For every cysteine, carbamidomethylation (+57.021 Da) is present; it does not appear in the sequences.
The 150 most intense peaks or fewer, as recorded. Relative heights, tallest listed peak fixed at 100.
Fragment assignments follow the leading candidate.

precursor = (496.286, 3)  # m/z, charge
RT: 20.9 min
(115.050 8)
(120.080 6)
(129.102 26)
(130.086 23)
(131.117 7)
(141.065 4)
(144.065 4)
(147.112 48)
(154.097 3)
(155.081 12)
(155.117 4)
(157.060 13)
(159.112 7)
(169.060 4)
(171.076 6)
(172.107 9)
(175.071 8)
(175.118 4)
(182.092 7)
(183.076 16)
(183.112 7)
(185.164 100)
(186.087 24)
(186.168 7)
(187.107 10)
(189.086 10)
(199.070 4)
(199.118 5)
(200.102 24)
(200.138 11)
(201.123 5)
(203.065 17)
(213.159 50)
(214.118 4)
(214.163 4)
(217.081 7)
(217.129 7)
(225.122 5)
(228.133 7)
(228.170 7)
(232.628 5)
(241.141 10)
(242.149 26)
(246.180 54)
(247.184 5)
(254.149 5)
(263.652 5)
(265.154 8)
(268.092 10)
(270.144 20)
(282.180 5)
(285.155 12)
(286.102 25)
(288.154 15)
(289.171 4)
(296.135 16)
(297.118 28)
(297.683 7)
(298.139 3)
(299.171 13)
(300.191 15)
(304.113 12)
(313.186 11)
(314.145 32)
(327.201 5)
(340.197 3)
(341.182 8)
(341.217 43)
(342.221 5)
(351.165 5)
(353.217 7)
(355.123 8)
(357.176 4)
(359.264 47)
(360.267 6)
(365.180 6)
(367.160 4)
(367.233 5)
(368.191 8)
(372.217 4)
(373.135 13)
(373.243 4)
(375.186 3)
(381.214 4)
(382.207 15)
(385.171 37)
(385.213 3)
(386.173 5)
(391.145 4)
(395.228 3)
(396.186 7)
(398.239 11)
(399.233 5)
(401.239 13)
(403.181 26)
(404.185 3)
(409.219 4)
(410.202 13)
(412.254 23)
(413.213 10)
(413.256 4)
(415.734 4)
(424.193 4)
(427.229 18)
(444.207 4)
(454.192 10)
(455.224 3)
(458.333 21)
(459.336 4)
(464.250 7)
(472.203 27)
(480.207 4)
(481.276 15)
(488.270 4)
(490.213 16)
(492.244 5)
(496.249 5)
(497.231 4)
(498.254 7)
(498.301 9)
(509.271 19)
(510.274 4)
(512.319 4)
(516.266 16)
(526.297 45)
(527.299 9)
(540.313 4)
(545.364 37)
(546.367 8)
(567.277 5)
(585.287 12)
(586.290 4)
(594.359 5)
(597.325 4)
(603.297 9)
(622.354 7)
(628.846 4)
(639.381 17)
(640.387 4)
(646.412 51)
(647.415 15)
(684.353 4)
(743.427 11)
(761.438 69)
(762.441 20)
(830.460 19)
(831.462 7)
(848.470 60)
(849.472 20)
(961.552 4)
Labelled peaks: 147.112 is y1 +K | 246.180 is y2 +V | 359.264 is y3 +I | 458.333 is y4 +V | 545.364 is y5 +S | 646.412 is y6 +T | 761.438 is y7 +D | 848.470 is y8 +S | 961.552 is y9 +I | 481.276 is y9^2 | 213.159 is b2 +VL | 341.217 is b3 +Q | 412.254 is b4 +A | 526.297 is b5 +N | 639.381 is b6 +I | 129.102 is y1-18 | 130.086 is y1-17 | 228.170 is y2-18 | 743.427 is y7-18 | 372.217 is y7-18^2 | 830.460 is y8-18 | 415.734 is y8-18^2 | 628.846 is y12-18^2 | 395.228 is b4-17 | 509.271 is b5-17 | 622.354 is b6-17 | 185.164 is a2 | 498.301 is a5 | 159.112 is internal SV-28 | 171.076 is internal TS-18 | 172.107 is internal QA-28 | 175.071 is internal SD-28 | 183.112 is internal IS-18 | 186.087 is internal AN | 187.107 is internal SV | 189.086 is internal TS | 199.070 is internal DT-18 | 200.102 is internal QA | 200.138 is internal NI-28 | 201.123 is internal IS | 203.065 is internal SD | 217.081 is internal DT | 228.133 is internal NI | 242.149 is internal LQ | 270.144 is internal TSV-18 | 282.180 is internal SVI-18 | 286.102 is internal SDT-18 | 288.154 is internal TSV | 299.171 is internal ANI | 300.191 is internal SVI | 304.113 is internal SDT | 313.186 is internal LQA | 314.145 is internal QAN | 391.145 is internal SDTS | 401.239 is internal TSVI | 403.181 is internal DTSV | 427.229 is internal LQAN | 186.168 is a2 iso1 | 214.163 is b2 iso1 | 247.184 is y2 iso1 | 342.221 is b3 iso1 | 360.267 is y3 iso1 | 404.185 is internal DTSV iso1 | 413.256 is b4 iso1 | 459.336 is y4 iso1 | 510.274 is b5-17 iso1 | 527.299 is b5 iso1 | 546.367 is y5 iso1 | 640.387 is b6 iso1 | 647.415 is y6 iso1 | 762.441 is y7 iso1 | 831.462 is y8-18 iso1 | 849.472 is y8 iso1
Potential peptides:
  VLQANISDTSVIVK 99%
Modifications: none
Formula: C65H115N17O22
Calculated mass: 1485.8403 Da
Bond coverage: 12 of 13
Neutral mass: 1485.836 Da

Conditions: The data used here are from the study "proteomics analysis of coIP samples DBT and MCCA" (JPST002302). Sample: Mus musculus. Heart lysates in RIPA buffer immunoprecipitated with anti-DBT, anti-MCCA or IgG on protein G beads; tryptic peptides analysed label-free by nanoLC C18 on Q Exactive HF, positive ESI, data-dependent acquisition. The protease used was trypsin. The spectra were recorded with HCD fragmentation.